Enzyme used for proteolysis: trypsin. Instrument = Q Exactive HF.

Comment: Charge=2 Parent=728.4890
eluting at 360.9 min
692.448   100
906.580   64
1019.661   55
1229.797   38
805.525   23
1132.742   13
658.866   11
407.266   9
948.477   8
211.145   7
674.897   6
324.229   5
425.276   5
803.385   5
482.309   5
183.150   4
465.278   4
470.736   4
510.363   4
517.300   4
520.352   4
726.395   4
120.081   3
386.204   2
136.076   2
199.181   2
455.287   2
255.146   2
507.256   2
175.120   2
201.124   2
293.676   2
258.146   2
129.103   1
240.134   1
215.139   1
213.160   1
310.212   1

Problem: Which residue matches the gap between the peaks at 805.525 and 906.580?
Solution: The residue mass of threonine (T) is 101.048, which matches the gap of 101.055.

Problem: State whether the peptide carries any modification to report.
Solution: No modifications to list.

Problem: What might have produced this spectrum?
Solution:
- LLPLLTLPIPLPR | 99%

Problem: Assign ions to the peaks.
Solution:
175.120	y(1)
482.309	y(4)
692.448	y(6)
805.525	y(7)
906.580	y(8)
1019.661	y(9)
1132.742	y(10)
1229.797	y(11)
324.229	b(3)
255.146	y(2)-17
465.278	y(4)-17
199.181	a(2)
183.150	internal LP-28
211.145	internal LP
215.139	internal LT
425.276	internal PLLT

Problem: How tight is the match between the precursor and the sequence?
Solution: The m/z calculates to 728.4867, so the error is +3.2 ppm.

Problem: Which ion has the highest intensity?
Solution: For m/z 692.448, the assignment is y(6): the last 6 residues (PIPLPR), charge 1+.

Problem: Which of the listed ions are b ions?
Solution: b3.

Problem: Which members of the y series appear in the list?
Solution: y1, y4, y6, y7, y8, y9, y10 and y11.